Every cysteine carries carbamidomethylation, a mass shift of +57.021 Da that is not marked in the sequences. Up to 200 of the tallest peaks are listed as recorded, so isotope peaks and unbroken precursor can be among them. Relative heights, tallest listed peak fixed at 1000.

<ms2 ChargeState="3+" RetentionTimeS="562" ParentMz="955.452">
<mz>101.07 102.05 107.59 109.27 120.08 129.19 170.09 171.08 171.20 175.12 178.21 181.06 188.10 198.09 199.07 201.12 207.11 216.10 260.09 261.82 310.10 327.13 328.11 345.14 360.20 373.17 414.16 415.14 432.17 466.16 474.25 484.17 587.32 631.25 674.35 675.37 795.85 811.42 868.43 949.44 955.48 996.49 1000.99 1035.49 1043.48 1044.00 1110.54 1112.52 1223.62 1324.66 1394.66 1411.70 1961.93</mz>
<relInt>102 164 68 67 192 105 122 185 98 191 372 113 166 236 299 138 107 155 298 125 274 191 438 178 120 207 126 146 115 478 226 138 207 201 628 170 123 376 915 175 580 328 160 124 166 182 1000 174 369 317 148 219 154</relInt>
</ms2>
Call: QSESSFISGDINSTSTLNQGHSLNNAR
How sure: 0.99
Other contenders: none found
Modifications: none
Molecular formula: C116H186N38O47
Theoretical neutral mass: 2863.3333 Da
Precursor neutral mass: 2863.334 Da
Order taken from the database: Q1-S2, S5-I7, S8-T14, N25-A26
Peak identities: 101.07 a(1), 102.05 immonium E, 120.08 immonium F, 175.12 y(1), 188.10 a(2), 198.09 b(2)-H2O, 199.07 b(2)-NH3, 201.12 internal IS, 216.10 b(2), 260.09 internal SGD, 327.13 b(3)-H2O, 328.11 b(3)-NH3, 345.14 b(3), 360.20 y(3), 373.17 internal ISGD, 414.16 b(4)-H2O, 415.14 b(4)-NH3, 432.17 b(4), 474.25 y(4), 587.32 y(5), 674.35 y(6), 811.42 y(7), 868.43 y(8), 949.44 precursor-H2O^3, 996.49 y(9), 1043.48 y(20)^2, 1110.54 y(10), 1223.62 y(11), 1324.66 y(12), 1394.66 y(13)-NH3, 1411.70 y(13)

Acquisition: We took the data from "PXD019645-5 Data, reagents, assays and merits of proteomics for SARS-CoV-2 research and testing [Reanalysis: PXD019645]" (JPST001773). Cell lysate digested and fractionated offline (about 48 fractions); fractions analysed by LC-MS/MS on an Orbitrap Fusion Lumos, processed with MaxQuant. enzyme=trypsin. What were the spectra measured on? Orbitrap Fusion Lumos.